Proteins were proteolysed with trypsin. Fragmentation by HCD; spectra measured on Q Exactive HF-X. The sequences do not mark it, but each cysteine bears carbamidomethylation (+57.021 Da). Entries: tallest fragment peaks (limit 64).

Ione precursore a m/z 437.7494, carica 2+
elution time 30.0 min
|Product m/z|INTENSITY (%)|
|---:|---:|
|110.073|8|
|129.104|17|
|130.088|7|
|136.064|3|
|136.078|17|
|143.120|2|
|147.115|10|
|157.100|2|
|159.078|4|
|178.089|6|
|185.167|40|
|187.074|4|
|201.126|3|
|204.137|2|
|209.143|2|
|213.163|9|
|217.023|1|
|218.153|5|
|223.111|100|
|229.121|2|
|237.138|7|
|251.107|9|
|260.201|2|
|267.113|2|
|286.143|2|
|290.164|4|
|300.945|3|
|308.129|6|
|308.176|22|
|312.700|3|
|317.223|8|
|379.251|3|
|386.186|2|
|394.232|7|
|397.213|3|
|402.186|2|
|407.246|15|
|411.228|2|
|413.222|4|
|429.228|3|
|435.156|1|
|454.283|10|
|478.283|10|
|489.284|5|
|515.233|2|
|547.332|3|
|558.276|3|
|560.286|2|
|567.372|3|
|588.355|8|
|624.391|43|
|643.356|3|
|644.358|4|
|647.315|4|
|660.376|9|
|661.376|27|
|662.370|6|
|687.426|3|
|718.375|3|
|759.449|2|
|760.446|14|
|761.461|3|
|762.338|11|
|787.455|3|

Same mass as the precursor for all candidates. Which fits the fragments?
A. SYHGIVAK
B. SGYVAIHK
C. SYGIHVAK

C, i.e. SYGIHVAK. Matched b and y ions by option: 9 for A, 5 for B and 12 for C.

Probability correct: 99%
Peak identities: 147.12 y1 | 218.15 y2 | 317.22 y3 | 454.28 y4 | 567.37 y5 | 624.39 y6 | 312.70 y6 2+ | 787.46 y7 | 394.23 y7 2+ | 251.11 b2 | 308.13 b3 | 558.28 b5 | 129.10 y1-H2O | 130.09 y1-NH3 | 201.13 y2-NH3 | 223.11 a2 | 209.14 int(HV-CO) | 237.14 int(HV) | 308.18 int(GIH) | 407.25 int(GIHV) | 110.07 immonium H | 136.08 immonium Y